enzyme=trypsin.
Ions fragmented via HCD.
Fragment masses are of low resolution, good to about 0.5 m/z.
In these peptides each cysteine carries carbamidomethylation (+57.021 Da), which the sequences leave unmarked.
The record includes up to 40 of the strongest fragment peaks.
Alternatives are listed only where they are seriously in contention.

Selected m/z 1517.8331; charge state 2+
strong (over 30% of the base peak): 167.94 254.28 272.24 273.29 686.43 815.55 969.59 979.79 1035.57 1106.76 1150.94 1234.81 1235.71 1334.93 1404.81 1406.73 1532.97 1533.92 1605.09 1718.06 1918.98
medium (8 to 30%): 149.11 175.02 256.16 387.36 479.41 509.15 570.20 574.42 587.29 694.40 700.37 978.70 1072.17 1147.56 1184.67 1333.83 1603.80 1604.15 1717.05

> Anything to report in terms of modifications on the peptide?
No, none to report.

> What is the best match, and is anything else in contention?
IALFGATGNTGLTTLAQAVQAGYEVTVLVR (0.99)

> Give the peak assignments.
y11+ (1234.81) | y10+ (1106.76) | y13+ (1404.81) | y7+ (815.55) | y14+ (1532.97) | y9+ (1035.57) | y18+ (1918.98) | y6+ (686.43) | y11+ isotope (1235.71) | y15+ (1603.80) | y12+ (1333.83) | y5-NH3+ (570.20) | y3+ (387.36) | y1+ (175.02) | y2-H2O+ (256.16) | y8+ (978.70) | y5+ (587.29) | y16+ (1717.05)

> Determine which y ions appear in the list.
y1, y3, y5, y6, y7, y8, y9, y10, y11, y12, y13, y14, y15, y16 and y18.

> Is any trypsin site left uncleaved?
No missed sites.